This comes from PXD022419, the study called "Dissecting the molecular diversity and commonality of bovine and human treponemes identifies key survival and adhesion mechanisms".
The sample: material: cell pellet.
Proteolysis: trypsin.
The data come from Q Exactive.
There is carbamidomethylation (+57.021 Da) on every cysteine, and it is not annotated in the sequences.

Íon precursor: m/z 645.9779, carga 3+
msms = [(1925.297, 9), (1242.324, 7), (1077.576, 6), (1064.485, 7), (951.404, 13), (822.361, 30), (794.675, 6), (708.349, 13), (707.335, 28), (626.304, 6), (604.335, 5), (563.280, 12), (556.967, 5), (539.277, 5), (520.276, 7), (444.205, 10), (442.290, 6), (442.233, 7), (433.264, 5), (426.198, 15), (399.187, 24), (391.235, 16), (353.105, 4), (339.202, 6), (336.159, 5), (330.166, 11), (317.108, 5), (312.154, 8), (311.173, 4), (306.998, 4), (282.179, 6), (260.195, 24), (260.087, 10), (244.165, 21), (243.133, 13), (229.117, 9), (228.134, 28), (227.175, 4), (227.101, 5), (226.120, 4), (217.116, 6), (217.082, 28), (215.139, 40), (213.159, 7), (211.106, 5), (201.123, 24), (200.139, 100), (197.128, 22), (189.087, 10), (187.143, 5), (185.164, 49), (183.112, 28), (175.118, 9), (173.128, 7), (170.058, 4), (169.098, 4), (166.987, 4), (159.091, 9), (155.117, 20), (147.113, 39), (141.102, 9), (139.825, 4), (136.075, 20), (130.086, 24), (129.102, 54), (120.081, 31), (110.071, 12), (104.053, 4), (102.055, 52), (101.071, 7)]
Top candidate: NISEVTVEIEDGSGDMLK [confident]
Elemental formula: C80H134N20O33S; Explained intensity: 47%; Bonds covered: 10 of 17; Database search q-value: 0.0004; Measured neutral mass: 1934.912 Da
Identified fragments:
147.113,y1
260.195,y2
391.235,y3
563.280,y5
707.335,y7
822.361,y8
951.404,y9
1064.485,y10
228.134,b2
444.205,b4
129.102,y1-18
130.086,y1-17
211.106,b2-17
426.198,b4-18
200.139,a2
260.087,int(DGS)
312.154,int(ISE-18)
317.108,int(DGSG)
330.166,int(ISE)
102.055,imm(E)
104.053,imm(M)